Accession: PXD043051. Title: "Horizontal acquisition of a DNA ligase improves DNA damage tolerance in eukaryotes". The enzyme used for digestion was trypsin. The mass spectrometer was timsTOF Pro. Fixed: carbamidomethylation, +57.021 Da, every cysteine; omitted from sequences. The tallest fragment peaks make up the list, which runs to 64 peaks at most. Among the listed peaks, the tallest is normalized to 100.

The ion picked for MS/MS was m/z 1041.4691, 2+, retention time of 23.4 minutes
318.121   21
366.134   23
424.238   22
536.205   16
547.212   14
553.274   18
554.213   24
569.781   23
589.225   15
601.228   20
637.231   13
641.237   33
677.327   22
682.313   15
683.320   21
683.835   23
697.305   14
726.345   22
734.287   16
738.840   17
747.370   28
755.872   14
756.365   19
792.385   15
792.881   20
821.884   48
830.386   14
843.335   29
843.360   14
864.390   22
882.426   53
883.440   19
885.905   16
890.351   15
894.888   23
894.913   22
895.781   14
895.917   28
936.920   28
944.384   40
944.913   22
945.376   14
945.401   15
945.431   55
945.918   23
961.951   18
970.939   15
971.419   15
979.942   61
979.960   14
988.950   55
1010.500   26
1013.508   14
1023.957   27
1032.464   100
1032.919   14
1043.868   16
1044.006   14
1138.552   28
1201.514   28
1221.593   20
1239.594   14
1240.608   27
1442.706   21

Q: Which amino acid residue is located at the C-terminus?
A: S, that is, serine.

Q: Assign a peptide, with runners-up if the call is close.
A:
1. GKHTEESIQQTTTSMETSS | 99%

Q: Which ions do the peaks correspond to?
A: 554.213: y5, 641.237: y6, 843.335: y8, 944.384: y9, 424.238: b4, 553.274: b5, 682.313: b6, 882.426: b8, 1010.500: b9, 1138.552: b10, 569.781: b10^2, 1239.594: b11, 830.386: b15^2, 894.913: b16^2, 945.431: b17^2, 988.950: b18^2, 536.205: y5-18, 1221.593: b11-18, 755.872: b14-18^2, 756.365: b14-17^2, 821.884: b15-17^2, 885.905: b16-18^2, 936.920: b17-17^2, 979.942: b18-18^2, 1032.464: p-18^2

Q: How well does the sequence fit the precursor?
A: With a calculated m/z of 1041.4682, the error comes to +0.8 ppm.

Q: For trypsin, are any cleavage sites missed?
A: Missed after K2; count 1.